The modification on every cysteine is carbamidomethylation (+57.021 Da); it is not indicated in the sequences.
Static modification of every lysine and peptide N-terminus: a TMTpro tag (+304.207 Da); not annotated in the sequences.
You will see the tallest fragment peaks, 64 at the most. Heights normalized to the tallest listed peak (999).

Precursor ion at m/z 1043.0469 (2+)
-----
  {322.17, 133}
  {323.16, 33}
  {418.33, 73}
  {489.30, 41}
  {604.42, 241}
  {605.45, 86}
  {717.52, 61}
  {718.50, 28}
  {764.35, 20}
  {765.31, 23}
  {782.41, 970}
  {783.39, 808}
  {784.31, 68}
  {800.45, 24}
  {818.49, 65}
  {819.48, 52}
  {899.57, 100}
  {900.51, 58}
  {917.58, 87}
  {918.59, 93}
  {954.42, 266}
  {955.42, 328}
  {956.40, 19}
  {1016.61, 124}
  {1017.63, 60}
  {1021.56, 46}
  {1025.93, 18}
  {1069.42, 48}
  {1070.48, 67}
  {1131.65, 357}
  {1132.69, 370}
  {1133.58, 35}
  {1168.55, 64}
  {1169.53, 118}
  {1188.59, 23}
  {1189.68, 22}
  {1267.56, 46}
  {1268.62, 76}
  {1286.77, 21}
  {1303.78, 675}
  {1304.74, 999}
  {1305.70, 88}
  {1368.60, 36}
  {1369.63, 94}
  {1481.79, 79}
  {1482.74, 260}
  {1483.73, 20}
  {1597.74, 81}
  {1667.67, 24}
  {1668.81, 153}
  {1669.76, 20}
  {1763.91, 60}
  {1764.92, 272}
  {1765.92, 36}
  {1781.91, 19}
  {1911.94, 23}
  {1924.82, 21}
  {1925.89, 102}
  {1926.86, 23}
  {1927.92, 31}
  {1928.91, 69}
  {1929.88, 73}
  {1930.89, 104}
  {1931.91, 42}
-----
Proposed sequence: LADLTVVDGDPFTDFR (99%)
Mods: only the fixed ones | Chemical formula: C88[13C]7H146N20[15N]2O30 | Calculated mass: 2084.0751 Da | Mass error: +2.0 ppm | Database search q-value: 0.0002 | Species: Streptomyces formicae | Observed mass: 2084.079 Da | Order taken from the database: P11-D14, F15-R16
Ion assignments: 322.17 y2; 782.41 y6; 954.42 y8; 1069.42 y9; 1168.55 y10; 1267.56 y11; 1368.60 y12; 1481.79 y13; 1667.67 y15; 418.33 b1; 489.30 b2; 604.42 b3; 717.52 b4; 818.49 b5; 917.58 b6; 1016.61 b7; 1131.65 b8; 1188.59 b9; 1303.78 b10; 1763.91 b14; 764.35 y6-H2O; 765.31 y6-NH3; 800.45 b5-H2O; 899.57 b6-H2O; 605.45 b3 13C; 718.50 b4 13C; 1017.63 b7 13C

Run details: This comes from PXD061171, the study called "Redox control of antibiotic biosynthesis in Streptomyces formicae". Biological source: Streptomyces formicae. Experimental condition: material: whole-cell biomass; medium: SFM agar; time: 5 days growth. The proteins were cleaved with trypsin. Peptides were fragmented with CID and the spectra were recorded on Orbitrap Eclipse. MS2 resolution: low (0.5 m/z tolerance).